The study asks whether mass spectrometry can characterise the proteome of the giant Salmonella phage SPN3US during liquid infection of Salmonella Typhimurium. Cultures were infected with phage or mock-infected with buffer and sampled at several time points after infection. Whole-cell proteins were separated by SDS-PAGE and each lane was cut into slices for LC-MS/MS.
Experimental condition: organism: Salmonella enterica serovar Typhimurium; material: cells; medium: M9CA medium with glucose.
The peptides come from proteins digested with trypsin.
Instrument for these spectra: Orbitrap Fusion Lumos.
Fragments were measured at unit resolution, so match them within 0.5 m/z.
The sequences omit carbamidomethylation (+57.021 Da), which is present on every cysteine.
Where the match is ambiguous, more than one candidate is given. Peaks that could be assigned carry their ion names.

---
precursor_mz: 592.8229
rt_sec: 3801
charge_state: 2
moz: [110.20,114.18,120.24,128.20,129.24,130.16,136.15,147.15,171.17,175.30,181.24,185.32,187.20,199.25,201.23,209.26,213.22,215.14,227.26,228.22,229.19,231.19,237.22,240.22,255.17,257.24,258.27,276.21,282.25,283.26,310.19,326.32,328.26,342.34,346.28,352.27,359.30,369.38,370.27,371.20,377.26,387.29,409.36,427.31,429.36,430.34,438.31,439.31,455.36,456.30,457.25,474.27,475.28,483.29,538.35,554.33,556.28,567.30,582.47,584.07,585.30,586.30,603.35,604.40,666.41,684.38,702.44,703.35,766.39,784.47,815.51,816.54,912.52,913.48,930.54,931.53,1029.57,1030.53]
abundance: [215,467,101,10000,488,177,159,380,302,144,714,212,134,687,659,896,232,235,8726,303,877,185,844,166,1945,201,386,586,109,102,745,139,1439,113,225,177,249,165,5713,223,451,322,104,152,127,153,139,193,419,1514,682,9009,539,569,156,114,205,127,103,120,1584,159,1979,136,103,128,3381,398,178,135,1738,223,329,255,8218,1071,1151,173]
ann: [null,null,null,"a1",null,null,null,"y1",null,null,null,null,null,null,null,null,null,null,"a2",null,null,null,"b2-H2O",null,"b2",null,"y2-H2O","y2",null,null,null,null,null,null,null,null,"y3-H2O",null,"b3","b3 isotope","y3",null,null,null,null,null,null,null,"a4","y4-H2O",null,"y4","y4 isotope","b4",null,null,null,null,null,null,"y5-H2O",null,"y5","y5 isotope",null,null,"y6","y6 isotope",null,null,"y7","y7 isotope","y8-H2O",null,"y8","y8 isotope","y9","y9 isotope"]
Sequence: [+42.0106]-LVDIVEPTEK
Assignment confidence: very likely
Modified residues: acetylation on the N-terminus; Formula: C53H89N11O19; Calculated mass: 1183.6336 Da; Intensity explained: 81%; Neutral mass: 1183.631 Da